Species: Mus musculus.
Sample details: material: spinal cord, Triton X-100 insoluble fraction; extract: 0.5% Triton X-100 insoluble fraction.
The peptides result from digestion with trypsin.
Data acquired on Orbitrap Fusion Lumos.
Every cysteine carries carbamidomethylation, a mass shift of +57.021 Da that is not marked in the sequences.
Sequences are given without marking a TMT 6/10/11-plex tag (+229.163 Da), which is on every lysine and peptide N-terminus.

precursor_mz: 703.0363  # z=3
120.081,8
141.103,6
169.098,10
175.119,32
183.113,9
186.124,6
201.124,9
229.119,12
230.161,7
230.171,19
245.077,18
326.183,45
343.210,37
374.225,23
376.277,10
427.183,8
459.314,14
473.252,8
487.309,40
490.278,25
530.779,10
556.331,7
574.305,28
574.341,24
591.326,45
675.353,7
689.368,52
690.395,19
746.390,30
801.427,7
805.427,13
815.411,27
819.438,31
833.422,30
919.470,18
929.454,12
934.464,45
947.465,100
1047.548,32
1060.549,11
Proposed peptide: GSISDGSNILDEVTFPAR (confidence 0.99)
Theoretical neutral mass: 2106.0796 Da | Mass error: +3.5 ppm | Share of listed intensity explained: 95% | Bond coverage: 15 of 17 | Protein's organism: Mus musculus | Measured neutral mass: 2106.087 Da
Assigned peaks: 175.119 y1; 343.210 y3; 490.278 y4; 591.326 y5; 690.395 y6; 819.438 y7; 934.464 y8; 1047.548 y9; 374.225 b2; 487.309 b3; 574.341 b4; 689.368 b5; 746.390 b6; 833.422 b7; 947.465 b8; 1060.549 b9; 326.183 y3-NH3; 473.252 y4-NH3; 574.305 y5-NH3; 801.427 y7-H2O; 556.331 b4-H2O; 815.411 b7-H2O; 929.454 b8-H2O; 459.314 a3; 805.427 a7; 919.470 a8; 141.103 int(PA-CO); 169.098 int(PA); 183.113 int(SI-H2O); 201.124 int(SI); 229.119 int(LD); 245.077 int(DE); 120.081 imm(F); 230.171 tag ion